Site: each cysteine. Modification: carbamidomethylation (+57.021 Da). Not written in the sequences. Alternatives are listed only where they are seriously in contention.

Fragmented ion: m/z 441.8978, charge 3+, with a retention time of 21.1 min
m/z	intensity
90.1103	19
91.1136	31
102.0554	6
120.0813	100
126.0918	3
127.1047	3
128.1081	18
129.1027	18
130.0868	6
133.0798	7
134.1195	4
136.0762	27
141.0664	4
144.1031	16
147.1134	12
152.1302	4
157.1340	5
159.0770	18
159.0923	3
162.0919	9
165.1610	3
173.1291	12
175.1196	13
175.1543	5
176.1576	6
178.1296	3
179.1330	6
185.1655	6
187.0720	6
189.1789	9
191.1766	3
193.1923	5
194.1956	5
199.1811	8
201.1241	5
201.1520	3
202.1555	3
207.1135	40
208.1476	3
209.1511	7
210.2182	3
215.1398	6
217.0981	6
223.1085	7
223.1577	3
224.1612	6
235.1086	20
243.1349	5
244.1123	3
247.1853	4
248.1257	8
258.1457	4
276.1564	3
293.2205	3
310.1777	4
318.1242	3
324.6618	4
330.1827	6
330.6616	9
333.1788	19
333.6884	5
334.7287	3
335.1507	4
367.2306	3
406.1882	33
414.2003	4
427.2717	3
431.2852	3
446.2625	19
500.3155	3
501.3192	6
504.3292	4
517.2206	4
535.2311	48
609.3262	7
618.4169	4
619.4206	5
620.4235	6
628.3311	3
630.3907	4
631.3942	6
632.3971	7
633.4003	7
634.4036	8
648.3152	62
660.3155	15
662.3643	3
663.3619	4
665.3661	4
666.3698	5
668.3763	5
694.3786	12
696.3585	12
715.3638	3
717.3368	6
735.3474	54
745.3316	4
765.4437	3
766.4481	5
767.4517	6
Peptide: LKADAESYLGEK
Confidence: 0.90
Modifications: none
Molecular formula: C58H94N14O21
Precursor error: -0.2 ppm
Share of listed intensity explained: 14%
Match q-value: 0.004
Labelled peaks:
  102.06 E immonium
  129.10 y1-H2O
  130.09 y1-NH3
  136.08 Y immonium
  147.11 y1
  258.15 y2-H2O
  276.16 y2
  333.18 y3
  446.26 y4
  609.33 y5
  628.33 b6
  696.36 y6
  715.36 b7

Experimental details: Sample conditions: organism: mouse cecal microbiota; treatment: 100% U-13C glucose labelling; medium: deoxygenated M9 medium with 0.3 g/L sodium thioglycolate; setting: anaerobic incubation. Digestion: trypsin. Fragmentation: HCD; instrument: Orbitrap Fusion Lumos.